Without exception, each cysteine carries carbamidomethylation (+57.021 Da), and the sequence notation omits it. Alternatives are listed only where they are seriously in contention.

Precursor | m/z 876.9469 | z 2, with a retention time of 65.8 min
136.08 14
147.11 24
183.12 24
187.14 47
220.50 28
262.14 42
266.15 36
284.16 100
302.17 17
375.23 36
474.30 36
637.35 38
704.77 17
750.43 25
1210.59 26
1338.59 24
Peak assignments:
y1 +K	147.11
y2 +D	262.14
y3 +L	375.23
y4 +V	474.30
y5 +Y	637.35
y6 +I	750.43
y10	1210.59
b3 +LST	302.17
b2-H2O	183.12
b3-H2O	284.16
Imm-Y	136.08
Peptide: LSTIQDANCIYVLDK
Confidence: 99%
Calculated mass: 1751.8764 Da | Intensity explained: 72% | Bonds covered: 8 of 14 | Source protein: Putative ABC transporter ATP-binding protein exp8 (exp8, P35598) | Protein positions: 535-549 | Neutral mass: 1751.879 Da | Residues whose order the peaks leave open: L1-T3, I4-Q5, D6-C9

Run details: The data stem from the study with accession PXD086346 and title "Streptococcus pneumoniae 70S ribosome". The sample was prepared from Streptococcus pneumoniae TIGR4. The sample: strain: TIGR4; material: purified 70S ribosome; genotype: wild type; extract: in-gel trypsin digest, three gel slices. Cleavage enzyme: trypsin. The peptides were measured on Q Exactive HF.